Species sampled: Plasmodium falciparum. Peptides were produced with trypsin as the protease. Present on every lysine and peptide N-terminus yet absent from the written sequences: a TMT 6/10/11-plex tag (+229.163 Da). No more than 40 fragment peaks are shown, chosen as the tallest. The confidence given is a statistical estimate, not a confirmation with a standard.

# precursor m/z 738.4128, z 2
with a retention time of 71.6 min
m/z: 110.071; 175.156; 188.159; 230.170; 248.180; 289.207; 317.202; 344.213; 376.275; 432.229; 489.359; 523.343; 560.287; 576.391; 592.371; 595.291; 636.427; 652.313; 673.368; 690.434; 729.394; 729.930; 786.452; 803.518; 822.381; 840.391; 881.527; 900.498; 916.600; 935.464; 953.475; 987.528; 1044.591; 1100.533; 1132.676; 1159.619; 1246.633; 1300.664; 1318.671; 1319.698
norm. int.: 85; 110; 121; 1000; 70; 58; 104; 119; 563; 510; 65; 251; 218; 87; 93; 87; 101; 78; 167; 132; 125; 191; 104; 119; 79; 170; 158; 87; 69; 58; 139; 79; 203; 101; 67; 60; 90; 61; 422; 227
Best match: SDYGSTLFK
Probability: 0.99
Elemental formula: C62[13C]8H108N12[15N]2O20 | Intensity explained: 55% | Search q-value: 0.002 | Organism: Plasmodium falciparum | Neutral mass: 1474.811 Da | Order taken from the database: S5-T6
Peak assignments:
230.170	tag ion
289.207	a1
317.202	b1
376.275	y1
432.229	b2
523.343	y2
595.291	b3
636.427	y3
652.313	b4
822.381	b6-H2O
840.391	b6
881.527	y6
935.464	b7-H2O
953.475	b7
1044.591	y7
1159.619	y8